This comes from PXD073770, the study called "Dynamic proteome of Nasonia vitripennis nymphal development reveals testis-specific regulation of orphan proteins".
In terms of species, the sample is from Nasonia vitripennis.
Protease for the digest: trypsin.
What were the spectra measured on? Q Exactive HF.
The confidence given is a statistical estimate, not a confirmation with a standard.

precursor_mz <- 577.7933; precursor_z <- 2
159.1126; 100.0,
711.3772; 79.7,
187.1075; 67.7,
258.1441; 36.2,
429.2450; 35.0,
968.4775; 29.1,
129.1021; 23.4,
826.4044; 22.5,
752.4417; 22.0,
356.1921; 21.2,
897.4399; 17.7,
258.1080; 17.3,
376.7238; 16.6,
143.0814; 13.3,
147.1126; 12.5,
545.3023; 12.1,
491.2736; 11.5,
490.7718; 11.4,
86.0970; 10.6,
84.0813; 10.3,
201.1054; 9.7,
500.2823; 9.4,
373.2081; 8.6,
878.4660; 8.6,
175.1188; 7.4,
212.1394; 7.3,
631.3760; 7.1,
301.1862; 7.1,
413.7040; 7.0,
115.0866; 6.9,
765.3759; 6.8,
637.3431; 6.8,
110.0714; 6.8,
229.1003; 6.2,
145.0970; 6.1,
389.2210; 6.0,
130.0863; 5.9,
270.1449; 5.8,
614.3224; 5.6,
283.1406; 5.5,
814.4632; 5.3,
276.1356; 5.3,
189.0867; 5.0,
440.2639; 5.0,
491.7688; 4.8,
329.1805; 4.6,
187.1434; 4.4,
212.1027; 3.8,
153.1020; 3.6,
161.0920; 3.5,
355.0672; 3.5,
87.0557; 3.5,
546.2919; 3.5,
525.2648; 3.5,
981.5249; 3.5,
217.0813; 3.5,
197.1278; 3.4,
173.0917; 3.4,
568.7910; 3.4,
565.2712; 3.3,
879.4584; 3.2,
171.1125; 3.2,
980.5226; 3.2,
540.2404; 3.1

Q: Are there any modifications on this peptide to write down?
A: None.

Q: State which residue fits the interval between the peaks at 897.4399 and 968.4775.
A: Subtraction gives 71.0376, which matches the residue mass of alanine (A) (71.0371).

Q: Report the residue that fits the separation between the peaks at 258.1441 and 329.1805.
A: Observed difference: 71.0364. Matching residue: alanine (A). Residue mass: 71.0371.

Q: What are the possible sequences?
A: SVAADPNAPNAK - 0.99

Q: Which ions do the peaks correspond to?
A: 159.1126: a2; 711.3772: y7; 187.1075: b2; 258.1441: b3; 429.2450: y4; 968.4775: y10; 129.1021: y1-H2O; 826.4044: y8; 356.1921: y7++; 897.4399: y9; 258.1080: internal AAD; 143.0814: internal AA; 147.1126: y1; 84.0813: K-NH3 immonium; 500.2823: y5; 301.1862: a4; 413.7040: y8++; 115.0866: internal AA-CO; 130.0863: y1-NH3; 614.3224: y6; 283.1406: internal PNA; 329.1805: b4; 212.1027: internal PN; 87.0557: N immonium; 568.7910: parent-H2O++; 565.2712: internal PNAPNA; 171.1125: internal VA

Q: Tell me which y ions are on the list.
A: y1, y4, y5, y6, y7, y8, y9 and y10.